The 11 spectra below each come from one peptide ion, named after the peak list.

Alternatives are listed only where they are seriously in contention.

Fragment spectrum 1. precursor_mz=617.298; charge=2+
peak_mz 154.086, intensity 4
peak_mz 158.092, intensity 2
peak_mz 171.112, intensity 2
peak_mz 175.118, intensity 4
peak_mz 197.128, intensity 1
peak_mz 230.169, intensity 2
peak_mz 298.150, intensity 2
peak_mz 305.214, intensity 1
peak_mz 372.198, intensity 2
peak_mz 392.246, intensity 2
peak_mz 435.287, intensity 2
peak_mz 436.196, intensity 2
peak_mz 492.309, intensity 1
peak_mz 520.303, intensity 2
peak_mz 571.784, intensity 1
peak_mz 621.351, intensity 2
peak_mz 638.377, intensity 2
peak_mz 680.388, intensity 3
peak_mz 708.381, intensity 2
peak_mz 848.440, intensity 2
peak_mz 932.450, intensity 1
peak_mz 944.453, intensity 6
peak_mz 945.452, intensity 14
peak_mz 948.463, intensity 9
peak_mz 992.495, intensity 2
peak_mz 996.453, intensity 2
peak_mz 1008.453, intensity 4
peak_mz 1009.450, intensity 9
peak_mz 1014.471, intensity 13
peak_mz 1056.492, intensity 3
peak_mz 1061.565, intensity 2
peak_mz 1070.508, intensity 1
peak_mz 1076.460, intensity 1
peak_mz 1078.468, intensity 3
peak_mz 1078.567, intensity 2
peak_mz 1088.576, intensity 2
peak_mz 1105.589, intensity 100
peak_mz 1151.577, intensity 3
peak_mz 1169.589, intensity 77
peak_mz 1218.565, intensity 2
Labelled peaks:
175.12 → y1 +R
392.25 → b1 +[TMTpro]-S
520.30 → b2 +Q
621.35 → b3 +T
708.38 → b4 +S
158.09 → y1-NH3
848.44 → b6-CH4SO
492.31 → a2
680.39 → a4
305.21 → cleaved tag
Proposed peptide: [TMTpro]-SQTSM[Oxidation]GM[Oxidation]R (confidence 0.90)
Chemical formula: C41[13C]7H85N13[15N]2O18S2
Explained intensity: 8%
Observed mass: 1232.581 Da

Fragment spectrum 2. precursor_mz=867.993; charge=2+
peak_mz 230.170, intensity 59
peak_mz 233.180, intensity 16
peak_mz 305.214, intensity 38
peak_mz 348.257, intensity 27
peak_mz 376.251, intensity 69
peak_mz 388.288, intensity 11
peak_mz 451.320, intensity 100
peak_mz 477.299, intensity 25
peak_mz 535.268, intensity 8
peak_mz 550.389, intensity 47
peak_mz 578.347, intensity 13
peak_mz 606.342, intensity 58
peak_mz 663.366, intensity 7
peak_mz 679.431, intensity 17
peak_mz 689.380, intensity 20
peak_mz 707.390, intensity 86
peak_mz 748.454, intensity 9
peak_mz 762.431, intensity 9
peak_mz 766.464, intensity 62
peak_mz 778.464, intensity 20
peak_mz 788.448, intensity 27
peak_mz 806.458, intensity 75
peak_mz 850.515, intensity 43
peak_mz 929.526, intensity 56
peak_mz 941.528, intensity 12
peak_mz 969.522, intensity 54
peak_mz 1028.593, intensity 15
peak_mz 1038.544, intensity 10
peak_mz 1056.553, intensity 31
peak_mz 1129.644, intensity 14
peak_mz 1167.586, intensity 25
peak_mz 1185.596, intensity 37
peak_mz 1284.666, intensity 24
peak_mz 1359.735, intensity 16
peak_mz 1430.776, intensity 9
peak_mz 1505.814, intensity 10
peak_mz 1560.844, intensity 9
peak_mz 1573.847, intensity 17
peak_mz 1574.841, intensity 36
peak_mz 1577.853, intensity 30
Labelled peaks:
451.32 → y1 +K[TMTpro]
550.39 → y2 +V
679.43 → y3 +E
766.46 → y4 +S
929.53 → y5 +Y
1028.59 → y6 +V
1129.64 → y7 +T
1359.74 → y9 +TE
376.25 → b1 +[TMTpro]-A
477.30 → b2 +T
606.34 → b3 +E
707.39 → b4 +T
806.46 → b5 +V
969.52 → b6 +Y
1056.55 → b7 +S
1185.60 → b8 +E
1284.67 → b9 +V
748.45 → y4-H2O
689.38 → b4-H2O
788.45 → b5-H2O
1038.54 → b7-H2O
1167.59 → b8-H2O
348.26 → a1
578.35 → a3
778.46 → a5
941.53 → a6
305.21 → cleaved tag
Proposed peptide: [TMTpro]-ATETVYSEVK[TMTpro] (confidence 0.99)
Chemical formula: C65[13C]14H129N13[15N]4O25
Explained intensity: 79%
Observed mass: 1733.971 Da

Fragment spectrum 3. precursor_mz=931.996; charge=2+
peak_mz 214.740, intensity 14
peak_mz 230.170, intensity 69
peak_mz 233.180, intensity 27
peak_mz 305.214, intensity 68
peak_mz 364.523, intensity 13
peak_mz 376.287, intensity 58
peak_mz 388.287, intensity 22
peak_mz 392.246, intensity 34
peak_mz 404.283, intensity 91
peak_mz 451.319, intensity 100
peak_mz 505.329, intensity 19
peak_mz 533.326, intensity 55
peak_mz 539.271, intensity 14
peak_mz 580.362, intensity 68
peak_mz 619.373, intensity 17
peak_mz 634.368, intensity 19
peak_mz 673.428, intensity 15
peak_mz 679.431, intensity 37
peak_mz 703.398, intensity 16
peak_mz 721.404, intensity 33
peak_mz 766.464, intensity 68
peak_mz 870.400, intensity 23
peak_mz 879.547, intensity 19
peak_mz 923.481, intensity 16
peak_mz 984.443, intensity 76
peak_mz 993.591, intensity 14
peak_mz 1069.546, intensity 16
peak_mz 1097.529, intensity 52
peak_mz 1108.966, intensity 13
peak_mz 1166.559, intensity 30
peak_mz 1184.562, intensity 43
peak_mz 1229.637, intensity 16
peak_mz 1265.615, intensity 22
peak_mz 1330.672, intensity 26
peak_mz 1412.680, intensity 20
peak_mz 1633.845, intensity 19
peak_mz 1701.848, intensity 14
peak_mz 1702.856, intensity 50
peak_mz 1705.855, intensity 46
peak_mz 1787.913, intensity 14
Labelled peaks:
451.32 → y1 +K[+304.2071]
580.36 → y2 +E
679.43 → y3 +V
766.46 → y4 +S
879.55 → y5 +L
993.59 → y6 +N
1330.67 → y9 +TSC[+45.9877]
404.28 → b1 +[+304.2071]-V
533.33 → b2 +E
634.37 → b3 +T
721.40 → b4 +S
870.40 → b5 +C[+45.9877]
984.44 → b6 +N
1097.53 → b7 +L
1184.56 → b8 +S
1412.68 → b10 +VE
703.40 → b4-H2O
1166.56 → b8-H2O
1265.62 → b9-H2O
376.29 → a1
505.33 → a2
923.48 → p-NH3^2
305.21 → cleaved tag
Proposed peptide: [+304.2071]-VETSC[+45.9877]NLSVEK[+304.2071] (confidence 0.90)
Observed mass: 1861.977 Da

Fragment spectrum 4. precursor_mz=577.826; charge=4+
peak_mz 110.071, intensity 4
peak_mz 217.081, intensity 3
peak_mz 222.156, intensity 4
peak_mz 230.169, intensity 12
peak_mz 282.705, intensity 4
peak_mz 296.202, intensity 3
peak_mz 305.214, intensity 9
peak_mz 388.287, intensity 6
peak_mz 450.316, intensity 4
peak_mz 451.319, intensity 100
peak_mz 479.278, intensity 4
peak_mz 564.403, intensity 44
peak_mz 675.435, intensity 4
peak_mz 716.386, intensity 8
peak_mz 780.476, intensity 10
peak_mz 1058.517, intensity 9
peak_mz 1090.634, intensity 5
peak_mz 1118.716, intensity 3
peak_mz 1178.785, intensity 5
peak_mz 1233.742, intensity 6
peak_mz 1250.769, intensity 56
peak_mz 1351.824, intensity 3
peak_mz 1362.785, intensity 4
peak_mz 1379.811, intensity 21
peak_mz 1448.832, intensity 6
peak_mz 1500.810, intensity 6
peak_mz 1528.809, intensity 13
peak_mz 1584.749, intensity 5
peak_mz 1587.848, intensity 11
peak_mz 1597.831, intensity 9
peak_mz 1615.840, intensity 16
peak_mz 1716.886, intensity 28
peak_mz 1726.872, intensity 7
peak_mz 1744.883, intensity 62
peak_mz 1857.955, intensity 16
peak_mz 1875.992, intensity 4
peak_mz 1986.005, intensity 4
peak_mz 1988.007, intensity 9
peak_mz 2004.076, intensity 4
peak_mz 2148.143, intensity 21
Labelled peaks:
451.32 → y1 +K[+304.2071]
564.40 → y2 +L
282.71 → y2^2
780.48 → y4 +SE
1058.52 → y6 +EC[+45.9877]
1250.77 → b5
1379.81 → b6 +E
1528.81 → b7 +C[+45.9877]
1615.84 → b8 +S
1744.88 → b9 +E
1857.96 → b10 +L
675.44 → y3-H2O
1118.72 → b4-NH3
1233.74 → b5-NH3
1362.79 → b6-NH3
1597.83 → b8-H2O
1726.87 → b9-H2O
1351.82 → a6
1500.81 → a7
1587.85 → a8
1716.89 → a9
217.08 → int SE
305.21 → cleaved tag
Proposed peptide: [+304.2071]-RK[+304.2071]LEDEC[+45.9877]SELK[+304.2071] (confidence 0.90)
Observed mass: 2307.275 Da

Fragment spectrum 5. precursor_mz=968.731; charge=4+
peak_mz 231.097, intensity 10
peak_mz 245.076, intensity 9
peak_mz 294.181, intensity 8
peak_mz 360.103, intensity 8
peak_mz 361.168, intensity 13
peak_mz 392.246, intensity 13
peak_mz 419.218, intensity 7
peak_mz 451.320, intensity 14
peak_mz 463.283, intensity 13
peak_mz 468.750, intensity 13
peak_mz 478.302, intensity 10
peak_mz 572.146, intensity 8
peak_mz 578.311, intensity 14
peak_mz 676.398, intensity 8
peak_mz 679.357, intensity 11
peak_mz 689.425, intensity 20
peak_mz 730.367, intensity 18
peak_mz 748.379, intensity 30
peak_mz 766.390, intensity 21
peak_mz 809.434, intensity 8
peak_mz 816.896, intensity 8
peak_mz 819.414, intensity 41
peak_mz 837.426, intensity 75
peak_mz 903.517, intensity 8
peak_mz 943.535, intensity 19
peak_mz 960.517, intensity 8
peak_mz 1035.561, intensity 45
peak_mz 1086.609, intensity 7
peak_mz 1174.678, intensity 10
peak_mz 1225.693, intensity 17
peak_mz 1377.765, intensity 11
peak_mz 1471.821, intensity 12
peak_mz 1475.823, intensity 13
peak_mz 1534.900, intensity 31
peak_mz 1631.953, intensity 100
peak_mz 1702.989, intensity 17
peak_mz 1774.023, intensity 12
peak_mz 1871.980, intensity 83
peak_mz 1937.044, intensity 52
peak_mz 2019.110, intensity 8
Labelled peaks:
451.32 → y1 +K[TMTpro]
689.43 → y3 +HT
1225.69 → y8
1534.90 → y11 +PVI
1631.95 → y12 +P
1702.99 → y13 +A
1774.02 → y14 +A
578.31 → b3 +[TMTpro]-GSE
679.36 → b4 +T
766.39 → b5 +S
837.43 → b6 +A
1035.56 → b8 +VV
748.38 → b5-H2O
819.41 → b6-H2O
809.43 → a6
231.10 → int ET
245.08 → int ED
294.18 → int PPV
360.10 → int EDD
478.30 → int PPVIA
Proposed peptide: [TMTpro]-GSETSAVVTEEDDDDEDAAPPVIAPRPDHTK[TMTpro] (confidence 0.90)
Chemical formula: C151[13C]14H261N39[15N]4O63
Explained intensity: 60%
Observed mass: 3870.895 Da

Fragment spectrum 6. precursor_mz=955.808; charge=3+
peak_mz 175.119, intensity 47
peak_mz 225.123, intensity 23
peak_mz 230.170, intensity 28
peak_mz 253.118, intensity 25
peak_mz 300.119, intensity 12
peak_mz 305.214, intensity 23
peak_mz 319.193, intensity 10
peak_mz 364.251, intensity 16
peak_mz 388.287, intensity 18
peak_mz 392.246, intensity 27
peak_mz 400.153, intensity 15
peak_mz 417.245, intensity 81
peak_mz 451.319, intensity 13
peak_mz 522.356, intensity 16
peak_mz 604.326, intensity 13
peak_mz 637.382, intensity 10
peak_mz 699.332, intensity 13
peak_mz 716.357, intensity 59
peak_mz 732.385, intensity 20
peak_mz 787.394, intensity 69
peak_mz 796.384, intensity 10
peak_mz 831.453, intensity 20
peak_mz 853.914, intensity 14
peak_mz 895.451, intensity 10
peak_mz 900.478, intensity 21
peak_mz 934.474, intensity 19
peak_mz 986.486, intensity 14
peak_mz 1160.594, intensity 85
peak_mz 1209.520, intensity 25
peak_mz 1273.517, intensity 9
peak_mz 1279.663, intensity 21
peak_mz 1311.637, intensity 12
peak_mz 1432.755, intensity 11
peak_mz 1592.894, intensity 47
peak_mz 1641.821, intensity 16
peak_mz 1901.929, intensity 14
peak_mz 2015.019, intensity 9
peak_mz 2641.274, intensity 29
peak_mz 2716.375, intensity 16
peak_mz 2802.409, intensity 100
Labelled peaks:
175.12 → y1 +R
417.25 → y3 +LE
716.36 → y6 +PSD
787.39 → y7 +A
900.48 → y8 +I
1160.59 → y10 +PY
1592.89 → y11 +K[+304.2071]
392.25 → b1 +[+304.2071]-S
796.38 → b4 +M[+15.9949]EQ
895.45 → b5 +V
1273.52 → b9
699.33 → y6-NH3
604.33 → b3-CH4SO
732.39 → b4-CH4SO
831.45 → b5-CH4SO
1209.52 → b9-CH4SO
1641.82 → b10-CH4SO
1901.93 → b12-CH4SO
2015.02 → b13-CH4SO
364.25 → a1
934.47 → p-CH4SO^3
300.12 → int PSD
305.21 → cleaved tag
Proposed peptide: [+304.2071]-SM[+15.9949]EQVC[+45.9877]GGDK[+304.2071]PYIAPSDLER (confidence 0.90)
Observed mass: 2864.402 Da

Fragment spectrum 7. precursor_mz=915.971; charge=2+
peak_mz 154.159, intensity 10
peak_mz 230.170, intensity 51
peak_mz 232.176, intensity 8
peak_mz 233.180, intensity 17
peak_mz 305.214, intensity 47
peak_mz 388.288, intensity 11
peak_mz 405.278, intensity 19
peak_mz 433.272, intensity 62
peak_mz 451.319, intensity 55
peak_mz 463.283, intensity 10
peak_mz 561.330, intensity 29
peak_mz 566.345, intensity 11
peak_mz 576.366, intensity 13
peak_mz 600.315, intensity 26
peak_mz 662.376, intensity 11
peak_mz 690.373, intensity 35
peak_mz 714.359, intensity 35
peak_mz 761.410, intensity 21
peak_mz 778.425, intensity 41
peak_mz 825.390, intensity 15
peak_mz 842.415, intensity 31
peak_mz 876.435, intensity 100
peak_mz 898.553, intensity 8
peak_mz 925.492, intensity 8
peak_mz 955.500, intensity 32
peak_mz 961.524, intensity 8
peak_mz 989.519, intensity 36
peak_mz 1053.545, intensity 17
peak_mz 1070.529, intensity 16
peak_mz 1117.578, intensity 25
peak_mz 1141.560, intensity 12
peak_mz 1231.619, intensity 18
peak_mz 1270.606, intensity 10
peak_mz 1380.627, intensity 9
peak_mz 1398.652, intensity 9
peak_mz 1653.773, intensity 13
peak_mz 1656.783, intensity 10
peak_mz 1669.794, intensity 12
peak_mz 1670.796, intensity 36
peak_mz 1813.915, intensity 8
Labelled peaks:
451.32 → y1 +K[+304.2071]
600.32 → y2 +C[+45.9877]
714.36 → y3 +N
842.42 → y4 +Q
955.50 → y5 +I
1070.53 → y6 +D
1141.56 → y7 +A
1270.61 → y8 +E
1398.65 → y9 +Q
433.27 → b1 +[+304.2071]-Q
561.33 → b2 +Q
690.37 → b3 +E
761.41 → b4 +A
876.44 → b5 +D
989.52 → b6 +I
1117.58 → b7 +Q
1231.62 → b8 +N
1380.63 → b9 +C[+45.9877]
825.39 → y4-NH3
405.28 → a1
662.38 → a3
961.52 → a6
305.21 → cleaved tag
Proposed peptide: [+304.2071]-QQEADIQNC[+45.9877]K[+304.2071] (confidence 0.90)
Observed mass: 1829.927 Da

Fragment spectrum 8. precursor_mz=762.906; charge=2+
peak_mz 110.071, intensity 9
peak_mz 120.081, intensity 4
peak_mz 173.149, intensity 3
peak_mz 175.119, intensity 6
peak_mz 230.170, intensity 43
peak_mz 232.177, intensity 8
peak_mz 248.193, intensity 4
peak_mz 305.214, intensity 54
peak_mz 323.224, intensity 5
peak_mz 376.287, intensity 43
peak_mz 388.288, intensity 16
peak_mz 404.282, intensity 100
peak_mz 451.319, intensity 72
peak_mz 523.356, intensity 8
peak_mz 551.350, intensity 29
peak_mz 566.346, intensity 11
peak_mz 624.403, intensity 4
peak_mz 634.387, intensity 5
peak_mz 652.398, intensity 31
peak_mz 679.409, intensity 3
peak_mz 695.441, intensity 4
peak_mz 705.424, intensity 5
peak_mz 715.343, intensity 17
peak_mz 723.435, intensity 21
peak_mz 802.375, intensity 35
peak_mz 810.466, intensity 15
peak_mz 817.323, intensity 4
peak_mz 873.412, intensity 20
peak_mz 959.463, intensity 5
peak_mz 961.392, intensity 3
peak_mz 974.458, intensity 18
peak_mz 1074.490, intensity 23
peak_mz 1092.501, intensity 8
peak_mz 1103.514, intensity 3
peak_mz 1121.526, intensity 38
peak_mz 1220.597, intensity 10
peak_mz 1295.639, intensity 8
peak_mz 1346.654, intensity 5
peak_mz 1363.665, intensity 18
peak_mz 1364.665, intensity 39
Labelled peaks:
451.32 → y1 +K[+304.2071]
566.35 → y2 +D
715.34 → y3 +C[+45.9877]
802.38 → y4 +S
873.41 → y5 +A
974.46 → y6 +T
1121.53 → y7 +F
404.28 → b1 +[+304.2071]-V
551.35 → b2 +F
652.40 → b3 +T
723.44 → b4 +A
810.47 → b5 +S
959.46 → b6 +C[+45.9877]
1074.49 → b7 +D
1103.51 → y7-H2O
634.39 → b3-H2O
705.42 → b4-H2O
376.29 → a1
523.36 → a2
624.40 → a3
695.44 → a4
120.08 → imm(F)
305.21 → cleaved tag
Proposed peptide: [+304.2071]-VFTASC[+45.9877]DK[+304.2071] (confidence 0.90)
Observed mass: 1523.797 Da

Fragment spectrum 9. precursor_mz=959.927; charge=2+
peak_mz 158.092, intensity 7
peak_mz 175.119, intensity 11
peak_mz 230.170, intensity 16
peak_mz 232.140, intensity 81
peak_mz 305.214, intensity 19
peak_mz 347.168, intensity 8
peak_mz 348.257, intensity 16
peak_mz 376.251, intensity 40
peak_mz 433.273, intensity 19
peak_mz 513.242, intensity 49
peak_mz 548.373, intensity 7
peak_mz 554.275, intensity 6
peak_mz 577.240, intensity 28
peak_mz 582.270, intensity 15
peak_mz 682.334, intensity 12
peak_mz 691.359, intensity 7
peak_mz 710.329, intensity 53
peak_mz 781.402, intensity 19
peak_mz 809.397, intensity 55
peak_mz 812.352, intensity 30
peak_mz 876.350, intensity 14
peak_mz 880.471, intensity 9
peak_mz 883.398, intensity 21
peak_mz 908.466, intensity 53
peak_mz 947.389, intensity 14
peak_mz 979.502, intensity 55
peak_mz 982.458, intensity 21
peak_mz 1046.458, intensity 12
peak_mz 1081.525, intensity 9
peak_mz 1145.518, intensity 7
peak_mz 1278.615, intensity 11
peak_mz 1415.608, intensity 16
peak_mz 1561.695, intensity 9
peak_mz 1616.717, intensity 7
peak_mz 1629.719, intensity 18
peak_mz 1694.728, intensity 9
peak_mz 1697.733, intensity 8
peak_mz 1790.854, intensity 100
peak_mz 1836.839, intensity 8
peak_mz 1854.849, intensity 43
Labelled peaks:
175.12 → y1 +R
232.14 → y2 +G
347.17 → y3 +D
376.25 → b1 +[+304.2071]-A
433.27 → b2 +G
582.27 → b3 +C[+45.9877]
710.33 → b4 +Q
809.40 → b5 +V
908.47 → b6 +V
979.50 → b7 +A
1278.62 → b10 +PSD
158.09 → y1-NH3
577.24 → y5-CH4SO
876.35 → y8-CH4SO
947.39 → y9-CH4SO
1046.46 → y10-CH4SO
1145.52 → y11-CH4SO
348.26 → a1
554.28 → a3
682.33 → a4
781.40 → a5
880.47 → a6
305.21 → cleaved tag
Proposed peptide: [+304.2071]-AGC[+45.9877]QVVAPSDM[+15.9949]M[+15.9949]DGR (confidence 0.90)
Observed mass: 1917.839 Da

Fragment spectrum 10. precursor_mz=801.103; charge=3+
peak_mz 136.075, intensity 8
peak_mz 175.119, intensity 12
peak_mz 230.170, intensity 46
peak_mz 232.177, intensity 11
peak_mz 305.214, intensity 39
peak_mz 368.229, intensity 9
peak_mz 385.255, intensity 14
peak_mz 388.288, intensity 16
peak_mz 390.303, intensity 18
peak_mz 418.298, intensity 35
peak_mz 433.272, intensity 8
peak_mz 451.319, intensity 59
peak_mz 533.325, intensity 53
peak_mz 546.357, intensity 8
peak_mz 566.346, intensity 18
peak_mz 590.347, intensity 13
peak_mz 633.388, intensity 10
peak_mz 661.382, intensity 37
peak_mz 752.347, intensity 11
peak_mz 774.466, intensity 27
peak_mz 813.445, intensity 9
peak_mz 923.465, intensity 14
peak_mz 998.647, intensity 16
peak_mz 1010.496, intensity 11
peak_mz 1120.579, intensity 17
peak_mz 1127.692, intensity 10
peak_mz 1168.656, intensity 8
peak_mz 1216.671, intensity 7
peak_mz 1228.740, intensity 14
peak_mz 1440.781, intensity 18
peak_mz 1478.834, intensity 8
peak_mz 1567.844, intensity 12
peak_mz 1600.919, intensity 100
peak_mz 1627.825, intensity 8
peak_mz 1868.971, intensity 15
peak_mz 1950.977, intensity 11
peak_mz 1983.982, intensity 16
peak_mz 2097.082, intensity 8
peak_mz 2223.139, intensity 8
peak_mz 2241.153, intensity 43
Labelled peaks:
451.32 → y1 +K[+304.2071]
566.35 → y2 +D
998.65 → y3 +K[+304.2071]
1127.69 → y4 +E
1228.74 → y5 +T
1478.83 → y7 +SY
1627.83 → y8 +C[+45.9877]
1868.97 → y11 +GAL
1983.98 → y12 +D
418.30 → b1 +[+304.2071]-L
533.33 → b2 +D
590.35 → b3 +G
661.38 → b4 +A
774.47 → b5 +L
923.47 → b6 +C[+45.9877]
1010.50 → b7 +S
1950.98 → b12
390.30 → a1
633.39 → a4
136.08 → imm(Y)
305.21 → cleaved tag
Proposed peptide: [+304.2071]-LDGALC[+45.9877]SYTEK[+304.2071]DK[+304.2071] (confidence 0.90)
Observed mass: 2400.287 Da

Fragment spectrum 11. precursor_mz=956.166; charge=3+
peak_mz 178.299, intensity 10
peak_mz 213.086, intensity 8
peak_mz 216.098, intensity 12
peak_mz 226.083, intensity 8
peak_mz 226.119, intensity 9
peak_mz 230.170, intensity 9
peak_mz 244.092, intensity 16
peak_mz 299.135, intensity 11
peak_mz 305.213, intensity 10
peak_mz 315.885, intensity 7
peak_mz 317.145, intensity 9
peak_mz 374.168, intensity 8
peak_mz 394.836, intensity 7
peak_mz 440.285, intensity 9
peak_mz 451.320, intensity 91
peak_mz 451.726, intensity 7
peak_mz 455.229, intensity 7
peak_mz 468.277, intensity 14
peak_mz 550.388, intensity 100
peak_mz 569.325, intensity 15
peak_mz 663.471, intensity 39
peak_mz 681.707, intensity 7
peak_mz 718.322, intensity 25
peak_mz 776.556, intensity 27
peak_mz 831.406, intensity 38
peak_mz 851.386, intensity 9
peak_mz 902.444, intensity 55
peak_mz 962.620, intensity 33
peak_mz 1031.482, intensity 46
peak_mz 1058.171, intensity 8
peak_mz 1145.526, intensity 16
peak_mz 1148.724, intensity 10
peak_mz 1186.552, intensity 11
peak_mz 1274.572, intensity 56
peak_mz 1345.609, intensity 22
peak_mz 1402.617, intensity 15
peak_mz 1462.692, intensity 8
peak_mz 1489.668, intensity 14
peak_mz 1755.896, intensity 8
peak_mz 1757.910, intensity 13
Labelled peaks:
451.32 → y1 +K[+304.2071]
550.39 → y2 +V
663.47 → y3 +I
776.56 → y4 +L
962.62 → y6 +GE
1148.72 → y8 +SV
468.28 → b1 +[+304.2071]-Y
569.33 → b2 +T
718.32 → b3 +C[+45.9877]
831.41 → b4 +L
902.44 → b5 +A
1031.48 → b6 +E
1145.53 → b7 +N
1274.57 → b8 +E
1345.61 → b9 +A
1402.62 → b10 +G
1489.67 → b11 +S
440.29 → a1
216.10 → int SQ
226.08 → int EN-H2O
244.09 → int EN
299.14 → int SQT-H2O
317.15 → int SQT
374.17 → int GSQT
305.21 → cleaved tag
Proposed peptide: [+304.2071]-YTC[+45.9877]LAENEAGSQTSVGELIVK[+304.2071] (confidence 0.90)
Observed mass: 2865.476 Da

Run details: The material is from Mus musculus. Protease for the digest: trypsin. The spectra were recorded on Orbitrap Fusion Lumos.